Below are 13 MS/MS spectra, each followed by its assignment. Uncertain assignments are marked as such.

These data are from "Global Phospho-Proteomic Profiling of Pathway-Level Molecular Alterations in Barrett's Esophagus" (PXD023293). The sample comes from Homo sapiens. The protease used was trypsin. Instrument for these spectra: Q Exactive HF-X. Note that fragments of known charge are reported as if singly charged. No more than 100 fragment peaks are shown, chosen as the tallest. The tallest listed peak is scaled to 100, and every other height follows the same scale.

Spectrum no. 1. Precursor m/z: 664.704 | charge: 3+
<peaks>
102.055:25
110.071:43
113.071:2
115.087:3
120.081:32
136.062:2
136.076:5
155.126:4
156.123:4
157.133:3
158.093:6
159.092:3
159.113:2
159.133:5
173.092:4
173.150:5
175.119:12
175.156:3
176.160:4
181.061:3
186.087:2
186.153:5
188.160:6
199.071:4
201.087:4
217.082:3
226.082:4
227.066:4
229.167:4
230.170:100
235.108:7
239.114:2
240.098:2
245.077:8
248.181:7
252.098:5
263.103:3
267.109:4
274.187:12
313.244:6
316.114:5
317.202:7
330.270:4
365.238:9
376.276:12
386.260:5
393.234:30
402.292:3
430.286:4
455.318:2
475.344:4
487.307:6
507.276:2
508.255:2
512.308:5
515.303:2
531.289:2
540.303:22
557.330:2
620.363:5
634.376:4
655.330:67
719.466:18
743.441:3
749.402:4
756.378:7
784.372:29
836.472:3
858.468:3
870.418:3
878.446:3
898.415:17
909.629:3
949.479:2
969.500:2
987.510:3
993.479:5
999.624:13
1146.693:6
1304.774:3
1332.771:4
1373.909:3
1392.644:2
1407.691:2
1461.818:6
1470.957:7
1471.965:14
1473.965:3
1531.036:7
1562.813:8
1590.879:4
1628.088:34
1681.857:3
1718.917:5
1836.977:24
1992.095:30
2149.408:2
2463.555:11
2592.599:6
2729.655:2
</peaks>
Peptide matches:
1. [+229.1629]-SLPK[+229.1629]DFWEQEVR (0.90)
Modified residues: a TMT 6/10/11-plex tag on the N-terminus and a TMT 6/10/11-plex tag on K4 | Formula: C86[13C]8H144N20[15N]2O25 | Explained intensity: 33% | Source protein: Phosphoenolpyruvate carboxykinase [GTP], mitochondrial (PCK2, Q16822)
Ion assignments: 230.170 whole tag | 120.081 imm(F) | 1992.095 parent | 102.055 imm(E) | 999.624 b5 | 175.119 y1 | 274.187 y2 | 1562.813 y10 | 317.202 b1 | 1461.818 b8 | 1146.693 b6 | 158.093 y1-NH3 | 993.479 y7 | 1718.917 b10 | 1332.771 b7 | 430.286 b2 | 1304.774 a7 | 159.092 imm(W) | 402.292 a2 | 531.289 y4

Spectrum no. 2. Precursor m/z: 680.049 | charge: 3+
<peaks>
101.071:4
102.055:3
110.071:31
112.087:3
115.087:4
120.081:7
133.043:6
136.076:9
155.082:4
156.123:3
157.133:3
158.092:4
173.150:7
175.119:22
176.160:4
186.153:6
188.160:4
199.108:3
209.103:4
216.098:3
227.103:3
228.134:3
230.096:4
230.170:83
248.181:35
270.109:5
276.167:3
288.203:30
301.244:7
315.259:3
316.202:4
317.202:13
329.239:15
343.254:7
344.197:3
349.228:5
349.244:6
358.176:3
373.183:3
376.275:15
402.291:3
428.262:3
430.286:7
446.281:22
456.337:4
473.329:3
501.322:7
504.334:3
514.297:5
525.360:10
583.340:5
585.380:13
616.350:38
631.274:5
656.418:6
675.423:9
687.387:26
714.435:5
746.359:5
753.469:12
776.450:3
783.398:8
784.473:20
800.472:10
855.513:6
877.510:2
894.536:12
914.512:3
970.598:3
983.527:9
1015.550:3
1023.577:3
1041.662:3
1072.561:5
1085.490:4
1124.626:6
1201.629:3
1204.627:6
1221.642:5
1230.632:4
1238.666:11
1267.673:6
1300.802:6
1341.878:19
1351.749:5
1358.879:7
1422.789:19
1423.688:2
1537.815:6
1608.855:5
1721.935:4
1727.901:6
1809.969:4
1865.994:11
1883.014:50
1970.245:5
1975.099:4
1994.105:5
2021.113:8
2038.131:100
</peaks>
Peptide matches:
1. [+229.1629]-SLADAINTEFK[+229.1629]NTR (0.99)
Modified residues: a TMT 6/10/11-plex tag on the N-terminus and a TMT 6/10/11-plex tag on K11 | Formula: C83[13C]8H150N22[15N]2O28 | Explained intensity: 43% | Source protein: Vimentin (VIM, P08670)
Ion assignments: 2038.131 parent | 230.170 whole tag | 616.350 b4 | 687.387 b5 | 175.119 y1 | 1422.789 y10 | 317.202 b1 | 894.536 y5 | 1238.666 y8 | 800.472 b6 | 430.286 b2 | 501.322 b3 | 120.081 imm(F) | 1124.626 y7 | 1537.815 y11 | 1351.749 y9 | 1608.855 y12 | 1221.642 y8-NH3 | 1721.935 y13 | 158.092 y1-NH3 | 1023.577 y6 | 914.512 b7 | 112.087 imm(R-NH3) | 276.167 y2 | 402.291 a2 | 473.329 a3 | 373.183 y3-NH3 | 102.055 imm(E) | 877.510 y5-NH3

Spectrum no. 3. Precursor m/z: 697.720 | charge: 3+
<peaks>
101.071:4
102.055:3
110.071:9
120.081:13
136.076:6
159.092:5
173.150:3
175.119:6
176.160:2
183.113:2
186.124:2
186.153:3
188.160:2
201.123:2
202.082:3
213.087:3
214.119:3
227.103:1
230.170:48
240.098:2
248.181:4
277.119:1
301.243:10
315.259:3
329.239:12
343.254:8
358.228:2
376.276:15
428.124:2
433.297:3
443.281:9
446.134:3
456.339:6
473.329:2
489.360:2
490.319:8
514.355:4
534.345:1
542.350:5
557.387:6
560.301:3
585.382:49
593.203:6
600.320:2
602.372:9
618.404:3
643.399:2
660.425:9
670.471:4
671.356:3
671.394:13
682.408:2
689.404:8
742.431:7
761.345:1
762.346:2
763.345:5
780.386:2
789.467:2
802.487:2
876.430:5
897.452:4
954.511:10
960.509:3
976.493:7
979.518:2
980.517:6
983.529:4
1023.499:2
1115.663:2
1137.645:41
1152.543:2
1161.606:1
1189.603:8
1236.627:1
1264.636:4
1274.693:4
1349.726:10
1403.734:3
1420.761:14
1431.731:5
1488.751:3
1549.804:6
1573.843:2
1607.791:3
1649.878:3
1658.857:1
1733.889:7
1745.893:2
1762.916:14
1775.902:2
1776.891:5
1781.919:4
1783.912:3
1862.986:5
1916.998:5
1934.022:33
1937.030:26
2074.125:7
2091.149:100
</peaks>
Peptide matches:
1. [+229.1629]-VNVEAPDVNLEGLGGK[+229.1629] with a sodium ion in place of a proton (+21.982 Da) (unlocalised) (0.90)
Source protein: Neuroblast differentiation-associated protein AHNAK (AHNAK, Q09666)
Ion assignments: 2091.149 parent | 230.170 whole tag | 376.276 y1 | 1420.761 y12 | 1762.916 y15 | 671.394 b4 | 329.239 b1 | 301.243 a1 | 1349.726 y11 | 660.425 y5 | 443.281 b2 | 490.319 y3 | 1189.603 b9 | 742.431 b5 | 976.493 b7 | 1549.804 y13 | 1431.731 b11 | 542.350 b3 | 514.355 a3 | 102.055 imm(E) | 1488.751 b12 | 1403.734 y12-NH3 | 433.297 y2 | 789.467 y6 | 643.399 y5-NH3 | 1745.893 y15-NH3 | 1115.663 y9 | 1658.857 b14 | 1161.606 a9

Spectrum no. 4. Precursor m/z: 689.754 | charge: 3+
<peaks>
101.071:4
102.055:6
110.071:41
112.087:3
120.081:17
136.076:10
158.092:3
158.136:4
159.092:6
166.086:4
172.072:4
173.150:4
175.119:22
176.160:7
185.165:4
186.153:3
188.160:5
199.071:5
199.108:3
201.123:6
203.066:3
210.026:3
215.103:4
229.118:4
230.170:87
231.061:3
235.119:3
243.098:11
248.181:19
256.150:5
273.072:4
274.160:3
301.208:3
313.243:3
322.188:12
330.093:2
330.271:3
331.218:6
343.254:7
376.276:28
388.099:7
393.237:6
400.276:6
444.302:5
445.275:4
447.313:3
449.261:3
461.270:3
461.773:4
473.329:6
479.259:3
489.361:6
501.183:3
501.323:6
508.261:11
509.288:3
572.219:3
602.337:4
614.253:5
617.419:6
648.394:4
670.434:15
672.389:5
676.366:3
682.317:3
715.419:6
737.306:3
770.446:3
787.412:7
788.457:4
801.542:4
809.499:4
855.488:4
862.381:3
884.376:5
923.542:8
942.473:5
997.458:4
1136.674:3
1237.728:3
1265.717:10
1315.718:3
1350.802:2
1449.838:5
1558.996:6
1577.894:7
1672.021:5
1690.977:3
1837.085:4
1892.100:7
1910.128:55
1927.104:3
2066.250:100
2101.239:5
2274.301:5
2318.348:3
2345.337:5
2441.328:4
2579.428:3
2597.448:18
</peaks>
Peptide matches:
1. [+229.1629]-YDASLK[+229.1629]ELAQLK[+229.1629] picked at isotope +1 (0.80)
Ion assignments: 2066.250 parent | 230.170 whole tag | 376.276 y1 | 508.261 b2 | 1265.717 b7 | 136.076 imm(Y) | 1577.894 b10 | 102.055 imm(E) | 1558.996 y10 | 489.361 y2 | 393.237 b1 | 617.419 y3 | 1449.838 b9 | 101.071 imm(Q) | 801.542 y5 | 1136.674 b6 | 1237.728 a7 | 1690.977 b11

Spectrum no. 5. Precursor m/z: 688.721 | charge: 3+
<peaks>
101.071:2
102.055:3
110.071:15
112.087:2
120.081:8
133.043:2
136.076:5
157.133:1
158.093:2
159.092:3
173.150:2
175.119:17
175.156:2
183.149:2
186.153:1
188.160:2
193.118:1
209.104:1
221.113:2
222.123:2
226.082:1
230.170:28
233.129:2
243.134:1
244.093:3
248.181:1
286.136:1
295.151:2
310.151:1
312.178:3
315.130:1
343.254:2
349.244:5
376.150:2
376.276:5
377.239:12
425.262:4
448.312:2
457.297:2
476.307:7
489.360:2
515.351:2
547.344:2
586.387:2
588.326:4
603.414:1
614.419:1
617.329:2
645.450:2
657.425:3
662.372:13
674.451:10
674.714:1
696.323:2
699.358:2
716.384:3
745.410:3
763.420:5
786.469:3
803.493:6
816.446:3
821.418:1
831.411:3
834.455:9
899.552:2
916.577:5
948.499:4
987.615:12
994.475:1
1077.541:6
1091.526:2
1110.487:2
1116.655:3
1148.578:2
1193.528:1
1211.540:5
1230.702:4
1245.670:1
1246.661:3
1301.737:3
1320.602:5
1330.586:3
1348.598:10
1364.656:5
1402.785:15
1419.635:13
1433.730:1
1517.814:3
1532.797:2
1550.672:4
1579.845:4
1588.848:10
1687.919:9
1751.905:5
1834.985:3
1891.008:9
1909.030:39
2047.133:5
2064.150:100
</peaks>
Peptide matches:
1. [+229.1629]-FVADTANEALEAAK[+229.1629]R (0.99)
Modified residues: a TMT 6/10/11-plex tag on the N-terminus and a TMT 6/10/11-plex tag on K14 | Formula: C85[13C]8H152N22[15N]2O28 | Explained intensity: 60% | Source protein: Succinate--CoA ligase [GDP-forming] subunit beta, mitochondrial (SUCLG2, Q96I99)
Ion assignments: 2064.150 parent | 230.170 whole tag | 175.119 y1 | 1402.785 y11 | 662.372 b4 | 987.615 y7 | 377.239 b1 | 1588.848 y13 | 674.451 y4 | 834.455 b6 | 1687.919 y14 | 120.081 imm(F) | 476.307 b2 | 1077.541 b8 | 803.493 y5 | 916.577 y6 | 349.244 a1 | 763.420 b5 | 948.499 b7 | 1230.702 y9 | 786.469 y5-NH3 | 1517.814 y12 | 1116.655 y8 | 1301.737 y10 | 816.446 b6-H2O | 745.410 b5-H2O | 657.425 y4-NH3 | 102.055 imm(E) | 547.344 b3 | 1148.578 b9 | 448.312 a2 | 899.552 y6-NH3 | 586.387 y3-NH3 | 158.093 y1-NH3 | 112.087 imm(R-NH3) | 515.351 y2-NH3 | 315.130 int(ANE) | 603.414 y3

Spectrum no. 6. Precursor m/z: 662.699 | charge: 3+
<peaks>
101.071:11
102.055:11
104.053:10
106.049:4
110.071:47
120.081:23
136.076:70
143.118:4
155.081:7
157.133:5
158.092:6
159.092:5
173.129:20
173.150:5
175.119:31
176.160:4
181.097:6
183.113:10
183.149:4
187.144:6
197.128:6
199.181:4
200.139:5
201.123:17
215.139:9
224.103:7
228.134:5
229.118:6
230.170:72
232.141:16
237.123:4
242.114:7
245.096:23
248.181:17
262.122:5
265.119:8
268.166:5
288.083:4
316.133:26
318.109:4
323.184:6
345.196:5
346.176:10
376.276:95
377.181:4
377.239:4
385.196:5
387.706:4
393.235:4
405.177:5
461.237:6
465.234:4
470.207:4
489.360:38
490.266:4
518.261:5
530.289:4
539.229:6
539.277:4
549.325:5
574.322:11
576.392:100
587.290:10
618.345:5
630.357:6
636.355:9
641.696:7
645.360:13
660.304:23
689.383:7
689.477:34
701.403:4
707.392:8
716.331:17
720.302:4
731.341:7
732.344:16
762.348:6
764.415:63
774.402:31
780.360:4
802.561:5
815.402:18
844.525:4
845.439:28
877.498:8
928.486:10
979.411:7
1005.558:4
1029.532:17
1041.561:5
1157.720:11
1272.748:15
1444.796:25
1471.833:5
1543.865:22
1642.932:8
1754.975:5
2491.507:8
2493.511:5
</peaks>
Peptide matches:
1. VTYTPM[+15.9949]APGSYLISIK[+229.1629] (0.70)
2. VTYTP[+15.9949]MAPGSYLISIK[+229.1629] (0.25)
Source protein: Filamin-A (FLNA, P21333)
Ion assignments under the best match: 576.392 y3 | 376.276 y1 | 230.170 whole tag | 136.076 imm(Y) | 489.360 y2 | 689.477 y4 | 316.133 int(PM[+15.9949]A) | 173.129 a2 | 201.123 b2 | 183.113 b2-H2O | 346.176 b3-H2O | 104.053 imm(M) | 224.103 int(PGS-H2O) | 242.114 int(PGS) | 762.348 b7-H2O | 405.177 int(PGSY) | 518.261 int(PGSYL) | 802.561 y5 | 465.234 b4 | 470.207 int(PM[+15.9949]APG) | 780.360 b7

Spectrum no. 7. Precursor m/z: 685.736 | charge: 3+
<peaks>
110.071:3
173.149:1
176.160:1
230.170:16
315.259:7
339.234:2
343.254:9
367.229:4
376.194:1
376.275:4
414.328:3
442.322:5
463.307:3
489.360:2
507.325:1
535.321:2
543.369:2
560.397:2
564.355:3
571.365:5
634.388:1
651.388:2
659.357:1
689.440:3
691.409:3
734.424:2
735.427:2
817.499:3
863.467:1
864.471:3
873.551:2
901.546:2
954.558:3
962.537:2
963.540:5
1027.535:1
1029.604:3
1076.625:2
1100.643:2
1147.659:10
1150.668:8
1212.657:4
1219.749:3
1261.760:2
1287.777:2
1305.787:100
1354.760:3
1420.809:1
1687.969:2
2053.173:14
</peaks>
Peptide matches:
1. [+229.1629]-HPAVGPIQAHQEALK[+229.1629] picked at isotope +1 (0.99)
Modified residues: a TMT 6/10/11-plex tag on the N-terminus and a TMT 6/10/11-plex tag on K15 | Formula: C87[13C]8H154N24[15N]2O24 | Explained intensity: 24%
Ion assignments: 230.170 whole tag | 367.229 b1 | 376.275 y1 | 110.071 imm(H) | 689.440 y4 | 691.409 b5 | 817.499 y5 | 954.558 y6 | 1029.604 b8 | 560.397 y3 | 535.321 b3 | 1687.969 y14 | 1100.643 b9 | 543.369 y3-NH3 | 873.551 a7 | 339.234 a1 | 901.546 b7 | 489.360 y2 | 634.388 b4 | 1420.809 y11 | 507.325 a3

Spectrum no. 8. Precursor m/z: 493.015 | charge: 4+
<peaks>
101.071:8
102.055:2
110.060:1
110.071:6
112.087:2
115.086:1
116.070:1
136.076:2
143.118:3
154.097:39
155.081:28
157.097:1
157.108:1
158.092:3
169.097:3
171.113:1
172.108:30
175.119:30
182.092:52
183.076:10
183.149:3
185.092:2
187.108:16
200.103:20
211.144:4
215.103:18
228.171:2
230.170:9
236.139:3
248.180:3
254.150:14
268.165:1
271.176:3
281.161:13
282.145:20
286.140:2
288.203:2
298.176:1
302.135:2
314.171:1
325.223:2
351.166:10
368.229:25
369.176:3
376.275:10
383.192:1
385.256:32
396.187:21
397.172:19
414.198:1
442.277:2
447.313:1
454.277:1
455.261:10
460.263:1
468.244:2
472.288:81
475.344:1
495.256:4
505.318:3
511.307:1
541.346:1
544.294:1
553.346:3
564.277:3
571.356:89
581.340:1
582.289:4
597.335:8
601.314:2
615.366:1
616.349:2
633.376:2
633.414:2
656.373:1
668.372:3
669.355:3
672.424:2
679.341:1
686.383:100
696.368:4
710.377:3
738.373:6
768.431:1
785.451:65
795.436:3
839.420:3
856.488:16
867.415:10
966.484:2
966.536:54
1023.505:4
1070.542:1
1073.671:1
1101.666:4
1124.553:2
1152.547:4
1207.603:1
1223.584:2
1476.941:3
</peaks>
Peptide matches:
1. [+229.1629]-QNEHEVGEAIQEK[+229.1629] (0.90)
Modified residues: a TMT 6/10/11-plex tag on the N-terminus and a TMT 6/10/11-plex tag on K13 | Formula: C78[13C]8H139N21[15N]2O29 | Explained intensity: 8% | Source protein: Aldo-keto reductase family 1 member B10 (AKR1B10, O60218)
Ion assignments: 867.415 b5 | 376.275 y1 | 230.170 whole tag | 101.071 imm(Q) | 738.373 b4 | 110.071 imm(H) | 1152.547 b8 | 1023.505 b7 | 505.318 y2 | 839.420 a5 | 710.377 a4 | 601.314 b3 | 102.055 imm(E) | 966.484 b6 | 1223.584 b9 | 1124.553 a8 | 633.376 y3 | 615.366 y3-H2O

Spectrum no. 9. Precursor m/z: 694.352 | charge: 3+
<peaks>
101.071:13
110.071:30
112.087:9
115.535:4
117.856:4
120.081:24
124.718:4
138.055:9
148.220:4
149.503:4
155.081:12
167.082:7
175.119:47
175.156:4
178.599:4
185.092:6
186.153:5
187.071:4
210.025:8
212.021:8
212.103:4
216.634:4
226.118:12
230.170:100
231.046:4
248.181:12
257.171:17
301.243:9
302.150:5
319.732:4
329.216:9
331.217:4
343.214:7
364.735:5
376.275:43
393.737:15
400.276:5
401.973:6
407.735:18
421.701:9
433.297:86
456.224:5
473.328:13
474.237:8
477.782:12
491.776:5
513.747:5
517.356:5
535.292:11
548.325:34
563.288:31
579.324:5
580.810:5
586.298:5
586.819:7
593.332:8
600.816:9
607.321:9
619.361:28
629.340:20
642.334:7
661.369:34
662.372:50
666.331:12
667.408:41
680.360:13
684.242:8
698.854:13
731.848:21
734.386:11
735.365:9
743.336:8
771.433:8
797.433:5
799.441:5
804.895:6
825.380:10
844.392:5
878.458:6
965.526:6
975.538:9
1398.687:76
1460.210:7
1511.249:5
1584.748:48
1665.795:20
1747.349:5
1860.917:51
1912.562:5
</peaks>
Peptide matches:
1. [+229.1629]-LGREEPAMSM[+15.9949]DAN[+0.9840]GK[+229.1629] (0.95)
Modified residues: a TMT 6/10/11-plex tag on the N-terminus, oxidation on M10, deamidation on N13 and a TMT 6/10/11-plex tag on K15 | Formula: C80[13C]8H147N21[15N]2O30S2 | Explained intensity: 42% | Source protein: Coatomer subunit beta' (COPB2, P35606)
Ion assignments: 230.170 whole tag | 433.297 y2 | 1398.687 b11-CH4SO | 1584.748 b13-CH4SO | 376.275 y1 | 667.408 b4-H2O | 548.325 y3 | 619.361 y4 | 731.848 b11++ | 407.735 b5++ | 734.386 y5 | 112.087 imm(R-NH3) | 600.816 b9++ | 343.214 b4++ | 965.526 b7-NH3 | 797.433 b5-NH3 | 844.392 b14-H2O++ | 491.776 b7++ | 400.276 b2

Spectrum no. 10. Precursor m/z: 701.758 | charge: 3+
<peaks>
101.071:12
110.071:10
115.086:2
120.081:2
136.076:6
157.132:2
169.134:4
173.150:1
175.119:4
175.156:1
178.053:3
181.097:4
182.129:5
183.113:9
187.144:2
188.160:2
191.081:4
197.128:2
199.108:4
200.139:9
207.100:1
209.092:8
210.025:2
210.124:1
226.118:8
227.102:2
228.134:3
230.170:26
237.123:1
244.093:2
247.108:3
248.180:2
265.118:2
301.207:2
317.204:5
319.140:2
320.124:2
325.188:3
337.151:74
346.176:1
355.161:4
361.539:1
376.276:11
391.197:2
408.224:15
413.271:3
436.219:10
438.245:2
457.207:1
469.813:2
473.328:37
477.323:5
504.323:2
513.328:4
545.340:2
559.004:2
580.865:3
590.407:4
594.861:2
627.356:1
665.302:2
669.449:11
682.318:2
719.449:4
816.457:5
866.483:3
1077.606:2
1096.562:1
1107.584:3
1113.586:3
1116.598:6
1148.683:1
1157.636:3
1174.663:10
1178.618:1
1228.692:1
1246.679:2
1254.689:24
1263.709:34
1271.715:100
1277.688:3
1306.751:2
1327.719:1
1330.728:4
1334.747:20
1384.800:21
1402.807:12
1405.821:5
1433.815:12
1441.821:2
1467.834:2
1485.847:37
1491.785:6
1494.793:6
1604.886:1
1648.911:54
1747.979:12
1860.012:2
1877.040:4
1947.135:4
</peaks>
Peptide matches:
1. [+229.1629]-AAFK[+229.1629]SGQDAVPVPK[+229.1629] picked at isotope +1 (0.99)
Modified residues: a TMT 6/10/11-plex tag on the N-terminus, a TMT 6/10/11-plex tag on K4 and a TMT 6/10/11-plex tag on K14 | Formula: C88[13C]12H163N20[15N]3O25 | Explained intensity: 23% | Source protein: Potassium-transporting ATPase alpha chain 1 (ATP4A, P20648)
Ion assignments: 473.328 y2 | 1263.709 b8 | 230.170 whole tag | 1334.747 b9 | 101.071 imm(Q) | 1433.815 b10 | 376.276 y1 | 669.449 y4 | 1405.821 a10 | 1306.751 a9 | 1246.679 b8-NH3 | 301.207 b1 | 120.081 imm(F) | 1148.683 b7

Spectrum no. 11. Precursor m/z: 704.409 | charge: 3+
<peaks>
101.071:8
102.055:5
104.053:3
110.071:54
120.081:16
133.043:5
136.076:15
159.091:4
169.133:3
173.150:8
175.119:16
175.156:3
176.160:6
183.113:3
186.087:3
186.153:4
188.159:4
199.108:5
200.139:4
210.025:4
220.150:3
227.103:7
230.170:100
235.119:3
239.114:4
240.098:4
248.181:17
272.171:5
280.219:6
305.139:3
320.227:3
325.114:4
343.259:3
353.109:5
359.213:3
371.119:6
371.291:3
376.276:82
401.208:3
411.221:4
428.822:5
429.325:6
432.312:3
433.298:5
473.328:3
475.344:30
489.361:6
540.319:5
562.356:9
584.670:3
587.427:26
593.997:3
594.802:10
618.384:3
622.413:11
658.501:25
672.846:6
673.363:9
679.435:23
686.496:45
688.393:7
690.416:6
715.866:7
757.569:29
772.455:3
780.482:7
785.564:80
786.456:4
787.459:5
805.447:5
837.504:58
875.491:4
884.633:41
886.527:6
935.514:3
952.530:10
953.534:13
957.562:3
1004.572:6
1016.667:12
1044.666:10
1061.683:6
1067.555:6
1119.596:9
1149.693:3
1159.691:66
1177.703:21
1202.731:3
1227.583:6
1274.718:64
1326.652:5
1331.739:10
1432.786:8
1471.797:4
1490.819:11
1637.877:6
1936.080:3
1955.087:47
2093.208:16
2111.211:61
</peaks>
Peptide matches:
1. [+229.1629]-K[+229.1629]VVVC[+57.0215]DN[+0.9840]GTGFVK[+229.1629] (0.99)
Modified residues: a TMT 6/10/11-plex tag on the N-terminus, a TMT 6/10/11-plex tag on K1, carbamidomethylation on C5, deamidation on N7 and a TMT 6/10/11-plex tag on K13 | Formula: C86[13C]12H162N19[15N]3O26S | Explained intensity: 62% | Source protein: Actin-related protein 2 (ACTR2, P61160)
Ion assignments: 230.170 whole tag | 376.276 y1 | 785.564 b3 | 1159.691 b6 | 1274.718 b7 | 2111.211 parent | 837.504 y6 | 686.496 b2 | 884.633 b4 | 475.344 y2 | 757.569 a3 | 587.427 b1 | 658.501 a2 | 679.435 y4 | 120.081 imm(F) | 1016.667 a5 | 622.413 y3 | 1044.666 b5 | 1331.739 b8 | 952.530 y7 | 1432.786 b9 | 780.482 y5 | 1227.583 y9 | 1067.555 y8 | 133.043 imm(C(cam)) | 1326.652 y10 | 1471.797 b10-H2O

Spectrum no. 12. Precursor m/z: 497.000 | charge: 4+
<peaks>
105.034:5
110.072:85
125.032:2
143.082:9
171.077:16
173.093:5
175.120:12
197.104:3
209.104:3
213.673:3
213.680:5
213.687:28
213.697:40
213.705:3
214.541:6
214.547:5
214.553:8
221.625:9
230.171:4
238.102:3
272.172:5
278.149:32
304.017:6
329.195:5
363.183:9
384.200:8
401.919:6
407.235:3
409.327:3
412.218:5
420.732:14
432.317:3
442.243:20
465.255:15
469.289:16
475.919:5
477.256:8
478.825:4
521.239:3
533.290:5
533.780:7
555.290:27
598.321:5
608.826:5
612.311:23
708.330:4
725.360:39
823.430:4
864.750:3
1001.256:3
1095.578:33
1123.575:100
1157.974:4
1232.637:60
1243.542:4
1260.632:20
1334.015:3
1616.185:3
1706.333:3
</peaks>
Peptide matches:
1. [+229.1629]-GDRGPAGP[+15.9949]P[+15.9949]GHP[+15.9949]GP[+15.9949]P[+15.9949]GPR (0.75)
Ion assignments: 1123.575 b10 | 110.072 imm(H) | 1232.637 a11 | 725.360 y7 | 1095.578 a10 | 278.149 y5++ | 555.290 y5 | 612.311 y6 | 442.243 y4 | 1260.632 b11 | 171.077 int(GP[+15.9949]) | 420.732 b7++ | 175.120 y1 | 363.183 y7++ | 143.082 int(GP[+15.9949]-CO) | 221.625 y4++ | 477.256 b8++ | 533.780 b9++ | 272.172 y2 | 598.321 b4-NH3 | 329.195 y3 | 412.218 b7-NH3++ | 230.171 whole tag | 823.430 b7-NH3 | 708.330 y7-NH3

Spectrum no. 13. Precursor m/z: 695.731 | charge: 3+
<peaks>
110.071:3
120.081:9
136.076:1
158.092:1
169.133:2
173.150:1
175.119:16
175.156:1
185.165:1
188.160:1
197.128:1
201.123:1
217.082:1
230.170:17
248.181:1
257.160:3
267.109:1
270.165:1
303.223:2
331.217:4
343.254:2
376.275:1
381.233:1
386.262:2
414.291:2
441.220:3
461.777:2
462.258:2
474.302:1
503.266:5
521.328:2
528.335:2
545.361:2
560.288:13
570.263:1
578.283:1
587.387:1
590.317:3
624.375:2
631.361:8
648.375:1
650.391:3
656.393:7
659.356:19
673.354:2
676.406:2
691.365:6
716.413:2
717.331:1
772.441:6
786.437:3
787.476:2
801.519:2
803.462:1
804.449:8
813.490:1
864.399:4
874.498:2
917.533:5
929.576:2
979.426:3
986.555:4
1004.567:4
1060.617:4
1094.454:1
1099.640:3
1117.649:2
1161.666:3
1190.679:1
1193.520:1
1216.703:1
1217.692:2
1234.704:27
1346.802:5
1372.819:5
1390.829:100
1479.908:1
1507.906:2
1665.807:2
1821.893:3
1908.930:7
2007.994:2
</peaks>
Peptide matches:
1. [+229.1629]-LANQFAIYK[+229.1629]PVTDF (0.85)
Modified residues: a TMT 6/10/11-plex tag on the N-terminus and a TMT 6/10/11-plex tag on K9 | Formula: C94[13C]8H155N19[15N]2O25 | Explained intensity: 14% | Source protein: Leucine-rich PPR motif-containing protein, mitochondrial (LRPPRC, P42704)
Ion assignments: 230.170 whole tag | 120.081 imm(F) | 656.393 b4 | 917.533 y6-H2O | 786.437 b5-NH3 | 874.498 b6 | 528.335 b3 | 1507.906 b9 | 343.254 b1 | 414.291 b2 | 136.076 imm(Y) | 1479.908 a9 | 803.462 b5 | 578.283 y5